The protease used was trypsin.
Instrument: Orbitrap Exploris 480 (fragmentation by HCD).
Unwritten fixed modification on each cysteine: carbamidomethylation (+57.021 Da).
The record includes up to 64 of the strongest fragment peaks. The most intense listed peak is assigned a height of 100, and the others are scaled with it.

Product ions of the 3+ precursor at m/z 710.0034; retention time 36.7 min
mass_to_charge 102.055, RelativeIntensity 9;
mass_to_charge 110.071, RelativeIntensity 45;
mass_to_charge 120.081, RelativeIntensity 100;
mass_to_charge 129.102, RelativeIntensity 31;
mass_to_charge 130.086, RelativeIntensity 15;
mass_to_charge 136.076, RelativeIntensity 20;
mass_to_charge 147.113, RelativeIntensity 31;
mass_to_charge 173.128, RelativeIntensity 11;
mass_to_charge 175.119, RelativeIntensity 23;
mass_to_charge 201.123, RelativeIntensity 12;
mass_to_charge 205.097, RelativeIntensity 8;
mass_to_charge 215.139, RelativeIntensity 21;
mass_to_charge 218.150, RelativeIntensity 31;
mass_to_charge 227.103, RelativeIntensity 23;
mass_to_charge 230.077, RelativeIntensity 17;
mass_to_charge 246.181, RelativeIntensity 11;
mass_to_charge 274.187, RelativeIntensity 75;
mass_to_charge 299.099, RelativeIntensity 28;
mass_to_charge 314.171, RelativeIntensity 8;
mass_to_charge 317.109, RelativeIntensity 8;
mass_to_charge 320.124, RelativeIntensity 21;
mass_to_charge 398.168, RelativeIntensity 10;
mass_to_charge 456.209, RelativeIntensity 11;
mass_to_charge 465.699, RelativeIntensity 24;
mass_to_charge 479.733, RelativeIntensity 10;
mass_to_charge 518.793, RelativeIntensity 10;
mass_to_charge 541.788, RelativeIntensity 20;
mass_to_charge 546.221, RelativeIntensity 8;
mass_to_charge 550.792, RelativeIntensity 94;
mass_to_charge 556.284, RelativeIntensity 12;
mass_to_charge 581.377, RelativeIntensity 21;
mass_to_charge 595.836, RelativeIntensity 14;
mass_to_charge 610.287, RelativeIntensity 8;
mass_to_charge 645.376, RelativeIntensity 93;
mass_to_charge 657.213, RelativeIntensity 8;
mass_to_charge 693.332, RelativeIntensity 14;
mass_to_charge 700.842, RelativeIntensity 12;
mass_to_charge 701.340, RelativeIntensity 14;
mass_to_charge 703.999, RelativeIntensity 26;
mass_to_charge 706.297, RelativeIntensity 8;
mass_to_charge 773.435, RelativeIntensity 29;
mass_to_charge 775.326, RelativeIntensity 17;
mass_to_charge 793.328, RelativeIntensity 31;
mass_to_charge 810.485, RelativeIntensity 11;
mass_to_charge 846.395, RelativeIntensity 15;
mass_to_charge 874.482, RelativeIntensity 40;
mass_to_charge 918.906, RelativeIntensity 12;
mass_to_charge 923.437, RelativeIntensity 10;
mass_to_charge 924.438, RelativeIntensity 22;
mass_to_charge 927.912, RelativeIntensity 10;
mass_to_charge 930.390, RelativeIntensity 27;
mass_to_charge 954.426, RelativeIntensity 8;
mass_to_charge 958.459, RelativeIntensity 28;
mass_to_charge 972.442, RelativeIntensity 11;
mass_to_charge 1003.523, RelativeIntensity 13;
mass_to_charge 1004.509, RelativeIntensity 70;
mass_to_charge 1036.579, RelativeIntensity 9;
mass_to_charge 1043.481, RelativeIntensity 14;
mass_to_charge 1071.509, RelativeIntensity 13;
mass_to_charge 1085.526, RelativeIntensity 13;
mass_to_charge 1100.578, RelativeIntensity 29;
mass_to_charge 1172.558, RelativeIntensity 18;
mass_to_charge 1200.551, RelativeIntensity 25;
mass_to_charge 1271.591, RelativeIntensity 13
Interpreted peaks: [(175.119, "y1"), (274.187, "y2"), (706.297, "y6"), (793.328, "y7"), (930.390, "y8"), (465.699, "y8^2+"), (1043.481, "y9"), (846.395, "y15^2+"), (610.287, "y16^3+"), (972.442, "b9"), (1085.526, "b10"), (927.912, "b17^2+"), (775.326, "y7-18"), (954.426, "b9-18"), (918.906, "b17-18^2+"), (102.055, "a1"), (215.139, "a2"), (703.999, "precursor-18^3+"), (110.071, "H immonium"), (120.081, "F immonium")]
Best hit: ELGHSETAFLLHSDDSDVR
ID confidence: probable, 90%
Modified residues: none | Formula: C90H138N26O34 | Matched intensity: 34% | Bonds covered: 9 of 18 | Neutral mass: 2126.988 Da